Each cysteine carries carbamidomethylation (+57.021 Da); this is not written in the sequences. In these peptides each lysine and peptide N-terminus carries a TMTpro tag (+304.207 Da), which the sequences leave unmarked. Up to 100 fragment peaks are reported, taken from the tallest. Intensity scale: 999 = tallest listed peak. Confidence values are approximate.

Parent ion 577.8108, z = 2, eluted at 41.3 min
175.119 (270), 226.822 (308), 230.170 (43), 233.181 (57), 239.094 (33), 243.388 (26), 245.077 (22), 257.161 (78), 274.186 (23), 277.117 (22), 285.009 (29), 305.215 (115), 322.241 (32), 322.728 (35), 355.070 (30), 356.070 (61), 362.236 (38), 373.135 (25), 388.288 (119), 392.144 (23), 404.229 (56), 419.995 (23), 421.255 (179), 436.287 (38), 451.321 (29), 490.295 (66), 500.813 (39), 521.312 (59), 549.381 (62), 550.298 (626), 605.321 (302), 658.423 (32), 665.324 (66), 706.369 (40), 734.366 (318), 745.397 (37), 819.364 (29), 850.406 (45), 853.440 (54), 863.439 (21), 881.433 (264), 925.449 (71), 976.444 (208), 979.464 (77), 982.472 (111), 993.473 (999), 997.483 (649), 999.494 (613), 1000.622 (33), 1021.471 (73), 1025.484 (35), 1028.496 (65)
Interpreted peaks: [(175.119, "y1+"), (274.186, "y2+"), (421.255, "y3+"), (550.298, "y4+"), (665.324, "y5+"), (362.236, "b1+"), (490.295, "b2+"), (605.321, "b3+"), (734.366, "b4+"), (881.433, "b5+"), (257.161, "y2-NH3+"), (404.229, "y3-NH3+"), (706.369, "a4+"), (853.440, "a5+"), (373.135, "int(QDE)"), (392.144, "int(DEF)"), (305.215, "intact tag")]
Top candidate: GQDEFVR - secure, 99%
PTMs: only the fixed ones | Chemical formula: C44[13C]7H80N12[15N]2O16 | Matched intensity: 38% | Bond coverage: 6 of 6

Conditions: The digestion used trypsin. The mass spectrometer used for acquisition was Orbitrap Fusion Lumos.